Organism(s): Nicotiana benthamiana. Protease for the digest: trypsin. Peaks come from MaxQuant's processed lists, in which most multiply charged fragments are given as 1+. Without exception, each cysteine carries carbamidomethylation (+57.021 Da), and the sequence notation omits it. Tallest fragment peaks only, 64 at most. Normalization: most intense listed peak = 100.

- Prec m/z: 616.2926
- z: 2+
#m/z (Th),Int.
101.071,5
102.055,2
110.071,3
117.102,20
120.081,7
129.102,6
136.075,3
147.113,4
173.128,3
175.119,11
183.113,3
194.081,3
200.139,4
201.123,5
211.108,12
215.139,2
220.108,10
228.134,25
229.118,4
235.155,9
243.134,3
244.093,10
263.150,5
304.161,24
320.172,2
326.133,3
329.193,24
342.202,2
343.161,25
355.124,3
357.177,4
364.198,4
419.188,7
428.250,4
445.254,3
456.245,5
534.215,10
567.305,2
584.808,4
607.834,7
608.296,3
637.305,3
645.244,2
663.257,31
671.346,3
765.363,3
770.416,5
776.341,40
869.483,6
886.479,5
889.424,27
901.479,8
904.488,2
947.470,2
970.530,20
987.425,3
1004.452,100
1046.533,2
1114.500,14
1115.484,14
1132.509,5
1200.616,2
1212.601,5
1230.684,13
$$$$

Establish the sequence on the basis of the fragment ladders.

The neutral mass calculated from the precursor m/z 616.2926 and charge 2+ is 1230.571 Da.

y ladder, read from the C-terminal end, beginning with water plus a proton (19.018):
y1 175.119: +156.101 = R
y2 304.161: +129.042 = E
y3 419.188: +115.027 = D
y4 534.215: +115.027 = D
y5 663.257: +129.042 = E
y6 776.341: +113.084 = L/I
y7 889.424: +113.083 = L/I
y8 1004.452: +115.028 = D
y9 1132.509: +128.057 = Q
From: last y ion; to: whole peptide (MH+); difference: 99.07 = V

Here is the b series, read from the N-terminus and starting from a proton (1.007):
b2 228.134: +227.127 = a mass that would fit A + R, or L/I + N, or Q + V
b3 343.161: +115.027 = D
b4 456.245: +113.084 = L/I

For the matched peptide, VQDLLEDDER, the calculated mass is 1230.573 Da. The ladders do not distinguish L from I.

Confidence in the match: secure, 99%
Assigned peaks:
y1	175.12
y2	304.16
y3	419.19
y4	534.22
y5	663.26
y6	776.34
y7	889.42
y8	1004.45
y9	1132.51
b2	228.13
b3	343.16
b4	456.25
y5-H2O	645.24
y8-NH3	987.43
y9-H2O	1114.50
y9-NH3	1115.48
b2-NH3	211.11
b3-NH3	326.13
a2	200.14
a4	428.25
int. DL-CO	201.12
int. LE-CO	215.14
int. DL	229.12
int. LE	243.13
int. QD	244.09
int. DLL	342.20
int. QDL	357.18
immonium Q	101.07
immonium E	102.06